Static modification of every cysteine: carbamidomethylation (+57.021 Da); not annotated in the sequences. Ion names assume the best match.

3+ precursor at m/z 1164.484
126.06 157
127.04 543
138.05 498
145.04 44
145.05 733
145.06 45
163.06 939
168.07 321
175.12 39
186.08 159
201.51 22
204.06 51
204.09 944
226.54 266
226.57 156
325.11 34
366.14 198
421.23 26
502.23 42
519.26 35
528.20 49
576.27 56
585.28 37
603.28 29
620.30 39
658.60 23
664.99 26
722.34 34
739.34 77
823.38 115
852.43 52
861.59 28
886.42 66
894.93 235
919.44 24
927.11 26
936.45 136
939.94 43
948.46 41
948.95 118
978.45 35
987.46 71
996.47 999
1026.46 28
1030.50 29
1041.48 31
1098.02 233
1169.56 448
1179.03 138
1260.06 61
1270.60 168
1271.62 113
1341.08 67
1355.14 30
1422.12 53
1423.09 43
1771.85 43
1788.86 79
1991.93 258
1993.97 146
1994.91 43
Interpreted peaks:
| m/z | ion |
|---|---|
| 138.05 | HexNAc fragment |
| 168.07 | HexNAc-2H2O |
| 175.12 | y1+ |
| 186.08 | HexNAc-H2O |
| 204.09 | HexNAc |
| 366.14 | HexHexNAc |
| 502.23 | b4-NH3+ |
| 519.26 | b4+ |
| 528.20 | Hex2HexNAc |
| 576.27 | y5+ |
| 603.28 | b5-NH3+ |
| 620.30 | b5+ |
| 739.34 | y6+ |
| 852.43 | y7+ |
| 894.93 | Y0++ |
| 996.47 | Y1++ |
| 1098.02 | Y2++ |
| 1169.56 | y10+ |
| 1179.03 | Y3++ |
| 1260.06 | Y4++ |
| 1270.60 | b11+ |
| 1341.08 | Y5++ |
| 1788.86 | Y0+ |
| 1991.93 | Y1+ |
Sequence: FEN[Glycan:HexNAc2Hex8]KTPGYIYGNTER
Confidence in the match: 0.90
Modifications: an N-glycan of composition HexNAc2Hex8 on N3; Theoretical neutral mass: 3490.4292 Da; Explained intensity: 54%; From protein: Beta-mannosidase A (FOMPIDRAFT_63334, S8F5T1); Protein positions: 538-552; Observed mass: 3490.430 Da; Order taken from the database: F1-K4, P6-Y8, N12-E14

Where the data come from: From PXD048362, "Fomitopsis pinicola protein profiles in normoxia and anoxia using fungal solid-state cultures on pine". Sample: Fomitopsis pinicola. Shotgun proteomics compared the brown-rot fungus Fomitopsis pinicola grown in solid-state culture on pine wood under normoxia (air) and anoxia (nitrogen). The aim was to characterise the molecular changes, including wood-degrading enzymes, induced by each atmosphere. Enzyme used for proteolysis: trypsin. The data come from Orbitrap Exploris 480.